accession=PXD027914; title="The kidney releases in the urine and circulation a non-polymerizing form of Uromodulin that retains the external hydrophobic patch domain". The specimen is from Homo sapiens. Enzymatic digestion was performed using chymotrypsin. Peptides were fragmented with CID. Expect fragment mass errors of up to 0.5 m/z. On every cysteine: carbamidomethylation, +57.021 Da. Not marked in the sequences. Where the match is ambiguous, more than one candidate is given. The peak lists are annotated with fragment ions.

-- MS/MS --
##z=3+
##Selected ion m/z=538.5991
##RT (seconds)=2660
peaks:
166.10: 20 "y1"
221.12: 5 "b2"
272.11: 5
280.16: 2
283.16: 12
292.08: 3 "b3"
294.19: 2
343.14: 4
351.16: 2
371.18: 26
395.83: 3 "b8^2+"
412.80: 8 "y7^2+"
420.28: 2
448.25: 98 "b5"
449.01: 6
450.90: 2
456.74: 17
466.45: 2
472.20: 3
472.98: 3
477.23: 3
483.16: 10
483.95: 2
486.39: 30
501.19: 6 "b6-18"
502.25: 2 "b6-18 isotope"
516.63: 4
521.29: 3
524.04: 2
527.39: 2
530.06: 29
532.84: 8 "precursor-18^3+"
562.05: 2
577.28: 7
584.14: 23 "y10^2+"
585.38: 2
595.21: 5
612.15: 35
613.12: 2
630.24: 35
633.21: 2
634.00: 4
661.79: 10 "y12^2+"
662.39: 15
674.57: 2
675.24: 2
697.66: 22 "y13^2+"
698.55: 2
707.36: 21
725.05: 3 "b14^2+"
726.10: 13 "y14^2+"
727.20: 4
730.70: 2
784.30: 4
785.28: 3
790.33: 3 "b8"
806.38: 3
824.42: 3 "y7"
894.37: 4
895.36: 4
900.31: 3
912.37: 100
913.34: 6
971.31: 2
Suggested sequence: YGAGVARDPGFRSNF
Posterior probability: 99%
Mods: none
Monoisotopic mass: 1612.7746 Da
Mass error: +0.5 ppm
Intensity explained: 34%
Backbone bonds with an ion: 6 of 14
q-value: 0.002
Protein: N-acetylmuramoyl-L-alanine amidase (PGLYRP2, Q96PD5)
Location: 304-318
Taxon: Homo sapiens